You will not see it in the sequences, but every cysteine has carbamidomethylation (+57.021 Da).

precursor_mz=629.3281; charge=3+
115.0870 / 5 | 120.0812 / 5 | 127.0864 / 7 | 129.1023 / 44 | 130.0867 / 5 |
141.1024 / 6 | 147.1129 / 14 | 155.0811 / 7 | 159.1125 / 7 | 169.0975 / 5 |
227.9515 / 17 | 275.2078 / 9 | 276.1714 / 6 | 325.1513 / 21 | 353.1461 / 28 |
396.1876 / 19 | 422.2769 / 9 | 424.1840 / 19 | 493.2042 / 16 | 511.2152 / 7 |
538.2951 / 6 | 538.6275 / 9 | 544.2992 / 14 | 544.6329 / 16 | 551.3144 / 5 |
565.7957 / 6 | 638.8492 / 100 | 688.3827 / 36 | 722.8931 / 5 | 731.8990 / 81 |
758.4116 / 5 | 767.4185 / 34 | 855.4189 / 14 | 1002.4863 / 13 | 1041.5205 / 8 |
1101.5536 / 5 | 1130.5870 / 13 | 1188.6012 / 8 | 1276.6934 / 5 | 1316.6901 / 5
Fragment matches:
  120.0812 F immonium
  127.0864 internal GP-CO
  129.1023 y1-H2O
  130.0867 y1-NH3
  141.1024 internal PA-CO
  147.1129 y1
  155.0811 internal GP
  169.0975 internal PA
  275.2078 y2
  276.1714 internal FK
  325.1513 a4
  353.1461 b4
  396.1876 a5
  422.2769 y3
  424.1840 b5
  493.2042 b6-H2O
  511.2152 b6
  544.2992 y14³⁺
  544.6329 y14³⁺+i
  551.3144 y4
  638.8492 y10²⁺
  688.3827 y11²⁺
  722.8931 y12-H2O²⁺
  731.8990 y12²⁺
  758.4116 y13-H2O²⁺
  767.4185 y13²⁺
  1188.6012 b12-H2O
  1276.6934 y10
Best match: (pyro)-QSGPASVPLRTEEEFKK (near certain, 99%)
Modified residues: cyclisation to pyroglutamate on the N-terminus
Chemical formula: C83H132N22O28
Share of listed intensity explained: 83%
Bonds covered: 9 of 16
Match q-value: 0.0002
Neutral mass: 1884.962 Da
Stretches of unproven order: Q1-G3, P8-E13

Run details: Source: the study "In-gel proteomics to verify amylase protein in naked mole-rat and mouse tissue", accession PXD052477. The study's record names Mus musculus and Heterocephalus glaber. Recorded for this sample: extract: in-gel tryptic digest. Cleavage enzyme: trypsin. The instrument was Orbitrap Exploris 480, and the fragmentation method was HCD.